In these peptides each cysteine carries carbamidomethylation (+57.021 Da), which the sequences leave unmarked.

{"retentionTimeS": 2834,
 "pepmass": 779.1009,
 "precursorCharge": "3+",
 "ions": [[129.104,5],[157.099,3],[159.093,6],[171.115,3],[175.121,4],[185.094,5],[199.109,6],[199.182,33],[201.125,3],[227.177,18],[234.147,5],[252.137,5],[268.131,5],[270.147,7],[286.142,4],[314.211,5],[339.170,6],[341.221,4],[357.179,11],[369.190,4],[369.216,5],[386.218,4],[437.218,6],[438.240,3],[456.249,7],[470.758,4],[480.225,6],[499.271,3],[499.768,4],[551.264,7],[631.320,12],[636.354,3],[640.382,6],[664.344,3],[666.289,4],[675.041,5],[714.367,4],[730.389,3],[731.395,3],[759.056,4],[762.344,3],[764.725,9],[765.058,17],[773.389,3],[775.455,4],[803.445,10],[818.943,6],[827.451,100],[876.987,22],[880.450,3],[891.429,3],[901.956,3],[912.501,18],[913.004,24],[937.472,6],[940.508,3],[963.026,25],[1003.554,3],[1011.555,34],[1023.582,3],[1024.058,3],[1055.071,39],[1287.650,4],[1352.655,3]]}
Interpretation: LISPTAVPIRGPQAGFVSGTPGGR (0.99)
Theoretical neutral mass: 2334.2808 Da | Precursor error: +0.0 ppm | Share of listed intensity explained: 71% | From protein: Oxysterol-binding protein (LOC113493943, A0A7E5VHI8) | Location: 1431-1454 | Organism: Trichoplusia ni
Identified fragments: 175.121 [y_1], 386.218 [y_4], 631.320 [y_7], 730.389 [y_8], 1287.650 [y_14], 827.451 [y_17++], 876.987 [y_18++], 912.501 [y_19++], 963.026 [y_20++], 1011.555 [y_21++], 1055.071 [y_22++], 227.177 [b_2], 314.211 [b_3], 369.190 [y_4-NH3], 818.943 [y_17-NH3++], 199.182 [a_2], 157.099 [internal-SP-CO], 171.115 [internal-AV], 185.094 [internal-SP], 199.109 [internal-PT], 201.125 [internal-IS], 252.137 [internal-PTA-H2O], 268.131 [internal-SPT-H2O], 270.147 [internal-PTA], 286.142 [internal-SPT], 357.179 [internal-SPTA], 369.216 [internal-PTAV], 913.004 [y_19++ isotope]

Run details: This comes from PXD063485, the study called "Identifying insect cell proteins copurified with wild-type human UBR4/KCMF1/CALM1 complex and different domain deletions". In terms of species, the sample is from Trichoplusia ni. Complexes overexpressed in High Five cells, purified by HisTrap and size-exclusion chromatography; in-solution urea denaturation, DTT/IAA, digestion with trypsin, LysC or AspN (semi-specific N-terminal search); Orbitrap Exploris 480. The sample: strain: High Five cells; material: purified recombinant human UBR4/KCMF1/CALM1 complex with copurified insect proteins; extract: HisTrap affinity and size-exclusion purification. The digest was prepared with trypsin. Peptides were fragmented with HCD and the spectra were recorded on Orbitrap Exploris 480.